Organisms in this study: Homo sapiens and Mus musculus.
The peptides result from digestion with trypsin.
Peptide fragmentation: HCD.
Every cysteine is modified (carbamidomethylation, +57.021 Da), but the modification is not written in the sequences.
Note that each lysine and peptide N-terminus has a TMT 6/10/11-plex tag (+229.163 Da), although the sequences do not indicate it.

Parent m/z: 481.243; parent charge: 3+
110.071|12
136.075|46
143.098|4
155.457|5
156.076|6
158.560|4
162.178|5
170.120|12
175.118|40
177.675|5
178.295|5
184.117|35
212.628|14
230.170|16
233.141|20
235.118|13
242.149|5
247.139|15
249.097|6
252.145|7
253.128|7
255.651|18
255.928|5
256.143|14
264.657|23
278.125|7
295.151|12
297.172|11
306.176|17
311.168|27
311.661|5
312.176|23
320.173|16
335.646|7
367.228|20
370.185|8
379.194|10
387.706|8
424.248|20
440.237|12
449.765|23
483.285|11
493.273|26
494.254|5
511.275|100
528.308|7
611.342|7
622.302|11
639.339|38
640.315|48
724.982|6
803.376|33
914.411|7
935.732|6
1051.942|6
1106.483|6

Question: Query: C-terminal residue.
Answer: R, that is, arginine.

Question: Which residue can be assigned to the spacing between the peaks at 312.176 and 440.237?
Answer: Peak-to-peak difference 128.061; matches glutamine (Q), residue mass 128.059.

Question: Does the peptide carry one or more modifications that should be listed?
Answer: No modification to report.

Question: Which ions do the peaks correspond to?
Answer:
- 110.071: immonium H
- 136.075: immonium Y
- 175.118: y(1)
- 184.117: b(1)²⁺
- 212.628: b(2)²⁺
- 230.170: tag ion
- 247.139: b(3)-H2O²⁺
- 256.143: b(3)²⁺
- 295.151: y(2)-NH3
- 311.168: b(4)-H2O²⁺
- 311.661: b(4)-NH3²⁺
- 312.176: y(2)
- 320.173: b(4)²⁺
- 367.228: b(1)
- 424.248: b(2)
- 440.237: y(3)
- 483.285: a(3)
- 493.273: b(3)-H2O
- 511.275: b(3)
- 611.342: a(4)
- 639.339: b(4)
- 640.315: y(5)
- 803.376: y(6)
- 914.411: b(6)-NH3

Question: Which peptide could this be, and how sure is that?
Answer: HGSQYEAQHR (0.99)